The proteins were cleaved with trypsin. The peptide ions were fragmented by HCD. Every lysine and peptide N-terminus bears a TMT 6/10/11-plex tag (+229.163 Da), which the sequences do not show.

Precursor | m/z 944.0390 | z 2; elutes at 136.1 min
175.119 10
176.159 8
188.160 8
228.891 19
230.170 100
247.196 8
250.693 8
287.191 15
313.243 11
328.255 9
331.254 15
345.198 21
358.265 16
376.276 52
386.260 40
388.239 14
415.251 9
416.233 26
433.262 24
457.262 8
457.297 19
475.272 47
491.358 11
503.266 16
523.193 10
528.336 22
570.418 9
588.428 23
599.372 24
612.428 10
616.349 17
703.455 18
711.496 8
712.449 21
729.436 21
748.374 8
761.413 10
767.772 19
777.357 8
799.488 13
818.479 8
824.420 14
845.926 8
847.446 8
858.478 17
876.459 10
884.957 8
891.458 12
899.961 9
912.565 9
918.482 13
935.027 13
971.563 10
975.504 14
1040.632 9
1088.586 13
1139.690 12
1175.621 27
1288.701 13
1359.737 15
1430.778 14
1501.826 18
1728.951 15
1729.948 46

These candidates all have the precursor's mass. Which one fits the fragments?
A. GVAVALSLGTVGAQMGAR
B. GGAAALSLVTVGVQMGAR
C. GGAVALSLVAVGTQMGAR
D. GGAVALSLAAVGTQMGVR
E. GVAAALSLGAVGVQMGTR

Candidate E. Ion matches (b and y): 6 for A, 4 for B, 3 for C, 8 for D and 21 for E.

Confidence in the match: 99%
Explained peaks: 175.119 (y1), 748.374 (y7), 847.446 (y8), 918.482 (y9), 975.504 (y10), 1088.586 (y11), 1175.621 (y12), 1288.701 (y13), 1359.737 (y14), 1430.778 (y15), 1501.826 (y16), 287.191 (b1), 386.260 (b2), 457.297 (b3), 528.336 (b4), 599.372 (b5), 712.449 (b6), 799.488 (b7), 912.565 (b8), 1040.632 (b10), 1139.690 (b11), 358.265 (a2), 935.027 (precursor-H2O^2), 230.170 (cleaved tag)